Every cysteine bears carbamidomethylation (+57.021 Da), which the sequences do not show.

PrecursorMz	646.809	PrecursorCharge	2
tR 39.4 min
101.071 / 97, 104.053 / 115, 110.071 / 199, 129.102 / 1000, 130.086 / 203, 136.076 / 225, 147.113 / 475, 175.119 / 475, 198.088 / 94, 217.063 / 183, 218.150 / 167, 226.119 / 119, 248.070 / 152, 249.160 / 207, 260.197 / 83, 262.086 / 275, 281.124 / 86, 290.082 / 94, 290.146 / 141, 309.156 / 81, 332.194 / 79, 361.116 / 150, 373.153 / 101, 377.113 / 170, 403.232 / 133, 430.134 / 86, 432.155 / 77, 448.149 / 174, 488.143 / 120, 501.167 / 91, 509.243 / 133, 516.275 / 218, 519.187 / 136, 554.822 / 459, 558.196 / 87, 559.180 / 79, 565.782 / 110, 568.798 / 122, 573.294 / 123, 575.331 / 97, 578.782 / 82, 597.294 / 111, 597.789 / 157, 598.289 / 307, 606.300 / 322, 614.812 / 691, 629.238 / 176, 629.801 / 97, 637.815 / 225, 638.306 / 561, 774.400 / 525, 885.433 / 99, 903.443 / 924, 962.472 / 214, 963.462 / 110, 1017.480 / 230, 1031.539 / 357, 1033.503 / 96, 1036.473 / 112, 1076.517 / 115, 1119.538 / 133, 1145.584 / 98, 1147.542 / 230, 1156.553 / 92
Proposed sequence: M(ox)NKEEELIDR (very strong, 99%)
Modifications: oxidation on M1; Molecular formula: C52H89N15O21S; Intensity explained: 33%; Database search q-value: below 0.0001; Measured neutral mass: 1291.603 Da; Order not fixed by the main ion series: E5-L7
Ions assigned: immonium M (104.053), y1 (175.119), b2-CH4SO (198.088), b2 (262.086), y2 (290.146), b3-NH3 (373.153), y3 (403.232), y8++ (516.275), y9++ (573.294), parent-CH4SO++ (614.812), y6 (774.400), y7-H2O (885.433), y7 (903.443), y8 (1031.539), y9 (1145.584)
Another precursor seems to contribute: RFSALSANDNAK (2+, m/z 647.33): y1 (147.113), y2 (218.150), y3 (332.194), b5 (575.331), b9 (962.472), b10 (1076.517)

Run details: Proteins were proteolysed with trypsin. Instrument: Orbitrap Exploris 480 (fragmentation by HCD).